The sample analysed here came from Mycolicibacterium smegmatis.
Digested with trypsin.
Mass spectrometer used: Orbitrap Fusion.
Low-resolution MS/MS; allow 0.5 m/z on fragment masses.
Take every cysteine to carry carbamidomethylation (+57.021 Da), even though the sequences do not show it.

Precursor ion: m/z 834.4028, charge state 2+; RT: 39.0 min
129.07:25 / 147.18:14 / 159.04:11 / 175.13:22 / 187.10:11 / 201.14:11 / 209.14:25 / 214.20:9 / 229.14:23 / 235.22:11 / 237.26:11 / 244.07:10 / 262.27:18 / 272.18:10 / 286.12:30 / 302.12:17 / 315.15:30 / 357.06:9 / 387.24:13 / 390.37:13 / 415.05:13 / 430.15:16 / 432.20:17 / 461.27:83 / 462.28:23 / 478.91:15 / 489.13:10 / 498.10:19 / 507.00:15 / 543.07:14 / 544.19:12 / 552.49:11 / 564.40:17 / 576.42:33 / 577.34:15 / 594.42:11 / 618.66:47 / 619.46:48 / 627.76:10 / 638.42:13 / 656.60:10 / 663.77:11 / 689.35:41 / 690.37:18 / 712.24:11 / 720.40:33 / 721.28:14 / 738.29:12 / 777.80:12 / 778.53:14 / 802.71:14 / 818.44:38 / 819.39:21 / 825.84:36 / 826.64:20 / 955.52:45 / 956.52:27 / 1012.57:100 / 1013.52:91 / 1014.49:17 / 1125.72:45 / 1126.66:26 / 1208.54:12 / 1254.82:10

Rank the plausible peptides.
  LDGEQLGHEIDAQSR (prob. 0.99)

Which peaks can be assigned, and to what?
175.13: y1
262.27: y2
390.37: y3
461.27: y4
576.42: y5
689.35: y6
818.44: y7
955.52: y8
1012.57: y9
507.00: y9++
1125.72: y10
720.40: y13++
229.14: b2
286.12: b3
638.42: b6-H2O
201.14: a2
387.24: a4
825.84: precursor-H2O++
462.28: y4 isotope
577.34: y5 isotope
690.37: y6 isotope
819.39: y7 isotope
956.52: y8 isotope
1126.66: y10 isotope

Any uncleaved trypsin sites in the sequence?
No.